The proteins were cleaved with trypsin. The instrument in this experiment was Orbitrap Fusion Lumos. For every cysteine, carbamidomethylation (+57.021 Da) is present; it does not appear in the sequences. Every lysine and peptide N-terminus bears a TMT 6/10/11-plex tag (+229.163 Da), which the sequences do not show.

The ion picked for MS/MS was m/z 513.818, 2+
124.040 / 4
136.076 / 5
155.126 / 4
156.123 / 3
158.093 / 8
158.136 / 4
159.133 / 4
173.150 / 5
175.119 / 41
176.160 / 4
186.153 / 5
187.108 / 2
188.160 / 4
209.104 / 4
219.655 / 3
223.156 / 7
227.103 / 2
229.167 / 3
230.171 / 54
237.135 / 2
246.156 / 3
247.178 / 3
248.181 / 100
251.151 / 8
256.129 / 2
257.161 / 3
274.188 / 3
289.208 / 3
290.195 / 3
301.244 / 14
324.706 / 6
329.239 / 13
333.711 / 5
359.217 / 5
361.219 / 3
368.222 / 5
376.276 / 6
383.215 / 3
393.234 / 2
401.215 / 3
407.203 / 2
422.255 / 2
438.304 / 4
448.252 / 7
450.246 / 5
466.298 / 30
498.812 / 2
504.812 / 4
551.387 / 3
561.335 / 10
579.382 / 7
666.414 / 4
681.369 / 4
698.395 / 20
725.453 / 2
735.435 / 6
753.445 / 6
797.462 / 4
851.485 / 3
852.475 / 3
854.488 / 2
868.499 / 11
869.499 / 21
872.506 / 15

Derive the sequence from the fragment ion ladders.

With a charge of 2+, the precursor at m/z 513.818 amounts to 1025.621 Da as a neutral molecule.

Starting from water plus a proton (19.018), the y series reads from the C-terminus:
y1 175.119: +156.101 = R
y2 274.188: +99.069 = V
y3 361.219: +87.031 = S
y4 448.252: +87.033 = S
y5 561.335: +113.083 = L/I
y6 698.395: +137.060 = H
MH+ exceeds the last y ion by 328.23, corresponding to V with the terminal +229.16

b ions in order from the N-terminus, measured from a proton (1.007):
b1 329.239: +328.232 = V with the terminal +229.16
b2 466.298: +137.059 = H
b3 579.382: +113.084 = L/I
b4 666.414: +87.032 = S
b5 753.445: +87.031 = S
Remainder from the last b ion to MH+ minus water: 255.17 = a gap that could be R + V

We match the spectrum to VHISSVR, calculated mass 1025.618 Da. The mass differences alone cannot distinguish L from I.

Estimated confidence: secure, 99%
Explained peaks: 175.119 (y1) | 274.188 (y2) | 361.219 (y3) | 448.252 (y4) | 561.335 (y5) | 698.395 (y6) | 329.239 (b1) | 466.298 (b2) | 579.382 (b3) | 666.414 (b4) | 333.711 (b4^2) | 753.445 (b5) | 158.093 (y1-17) | 257.161 (y2-17) | 681.369 (y6-17) | 324.706 (b4-18^2) | 735.435 (b5-18) | 368.222 (b5-18^2) | 301.244 (a1) | 438.304 (a2) | 551.387 (a3) | 725.453 (a5) | 504.812 (p-18^2) | 230.171 (intact tag)